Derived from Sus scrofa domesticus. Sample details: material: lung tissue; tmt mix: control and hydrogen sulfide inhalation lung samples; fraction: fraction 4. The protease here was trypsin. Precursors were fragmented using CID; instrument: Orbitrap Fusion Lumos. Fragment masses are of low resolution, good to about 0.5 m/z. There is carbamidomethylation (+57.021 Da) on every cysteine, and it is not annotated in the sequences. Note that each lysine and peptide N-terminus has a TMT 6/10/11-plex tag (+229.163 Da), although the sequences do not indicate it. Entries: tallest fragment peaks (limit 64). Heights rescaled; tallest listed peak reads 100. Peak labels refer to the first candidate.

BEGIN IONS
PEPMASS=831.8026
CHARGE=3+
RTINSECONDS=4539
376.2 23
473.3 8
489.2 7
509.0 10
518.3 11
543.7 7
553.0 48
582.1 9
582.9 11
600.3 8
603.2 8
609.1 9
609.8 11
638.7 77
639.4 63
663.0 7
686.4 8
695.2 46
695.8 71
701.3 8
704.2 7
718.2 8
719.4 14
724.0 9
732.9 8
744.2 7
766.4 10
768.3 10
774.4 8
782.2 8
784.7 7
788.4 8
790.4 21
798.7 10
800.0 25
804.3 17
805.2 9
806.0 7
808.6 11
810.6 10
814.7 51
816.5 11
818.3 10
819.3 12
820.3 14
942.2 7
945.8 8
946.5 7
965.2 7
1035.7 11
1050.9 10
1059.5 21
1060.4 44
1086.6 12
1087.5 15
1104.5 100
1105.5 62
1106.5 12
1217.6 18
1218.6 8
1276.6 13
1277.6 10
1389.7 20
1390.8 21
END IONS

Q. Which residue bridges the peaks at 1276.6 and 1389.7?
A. The residue matching the gap of 113.1 is leucine or isoleucine (L/I), residue mass 113.1.

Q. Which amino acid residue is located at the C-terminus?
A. It is lysine (K).

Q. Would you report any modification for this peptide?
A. None to report.

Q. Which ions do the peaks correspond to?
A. 376.2 (y1 +K); 489.2 (y2 +L); 603.2 (y3 +N); 704.2 (y4 +T); 819.3 (y5 +D); 1104.5 (y8 +PTS); 553.0 (y8^2+); 1217.6 (y9 +L); 609.8 (y9^2+); 790.4 (b5); 518.3 (b8^2+ +SSA); 1276.6 (b10 +QI); 638.7 (b10^2+); 1389.7 (b11 +L); 695.8 (b11^2+); 945.8 (b16^2+); 1059.5 (b18^2+ +NL); 1086.6 (y8-18); 1087.5 (y8-17); 600.3 (y9-18^2+); 800.0 (y13-18^2+); 686.4 (y4-18 or b11-18^2+); 1105.5 (y8 13C); 1218.6 (y9 13C); 1277.6 (b10 13C); 1390.8 (b11 13C)

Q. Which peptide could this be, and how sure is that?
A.
  VNLSFSSAQILPTSDTNLK [near certain]

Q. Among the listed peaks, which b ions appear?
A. b5, b8, b10, b11, b16 and b18.